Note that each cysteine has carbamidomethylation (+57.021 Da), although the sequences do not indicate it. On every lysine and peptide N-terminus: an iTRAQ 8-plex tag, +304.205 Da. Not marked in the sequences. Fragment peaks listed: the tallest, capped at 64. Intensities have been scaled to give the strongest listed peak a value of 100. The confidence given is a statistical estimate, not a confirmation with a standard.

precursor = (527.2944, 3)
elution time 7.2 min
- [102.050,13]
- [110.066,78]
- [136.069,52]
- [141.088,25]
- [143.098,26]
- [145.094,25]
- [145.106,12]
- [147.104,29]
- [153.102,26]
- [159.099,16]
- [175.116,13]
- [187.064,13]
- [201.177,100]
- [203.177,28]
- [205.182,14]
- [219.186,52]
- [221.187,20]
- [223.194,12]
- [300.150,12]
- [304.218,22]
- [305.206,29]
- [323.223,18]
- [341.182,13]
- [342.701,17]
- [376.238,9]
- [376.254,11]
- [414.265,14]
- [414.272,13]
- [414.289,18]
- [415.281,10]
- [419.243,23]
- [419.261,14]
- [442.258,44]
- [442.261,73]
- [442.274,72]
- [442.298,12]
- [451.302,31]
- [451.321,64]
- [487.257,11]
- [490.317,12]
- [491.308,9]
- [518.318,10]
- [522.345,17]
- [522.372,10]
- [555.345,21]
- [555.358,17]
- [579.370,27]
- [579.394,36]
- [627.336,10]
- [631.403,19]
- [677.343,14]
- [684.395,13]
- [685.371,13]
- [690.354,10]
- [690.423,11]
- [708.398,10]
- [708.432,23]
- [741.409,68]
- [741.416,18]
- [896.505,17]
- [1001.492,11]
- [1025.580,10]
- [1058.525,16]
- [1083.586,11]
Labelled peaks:
  342.70 b3 2+
  414.27 a1
  442.27 b1
  451.32 y1
  555.36 b2
  579.37 y3
  684.40 b3
  708.43 y4
  741.42 b4
  1001.49 b6
  1058.53 b7
Best match: HLEGMEGAK
Confidence: very strong, 99%
Modified residues: only the fixed ones
Chemical formula: C54[13C]14H114N18[15N]2O20S
Theoretical neutral mass: 1578.8649 Da
Error: -2.3 ppm
Intensity explained: 19%
Precursor neutral mass: 1578.861 Da

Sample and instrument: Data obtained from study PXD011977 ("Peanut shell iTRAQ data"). Derived from Arachis hypogaea. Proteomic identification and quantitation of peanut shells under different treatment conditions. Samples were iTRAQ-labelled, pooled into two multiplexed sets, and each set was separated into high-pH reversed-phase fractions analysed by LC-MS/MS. The sample: run type: fraction series; material: shell; extract: high-pH reversed-phase peptide fraction; itraq channels: mixed treatment conditions. The proteins were cleaved with trypsin. Instrument used: TripleTOF 5600.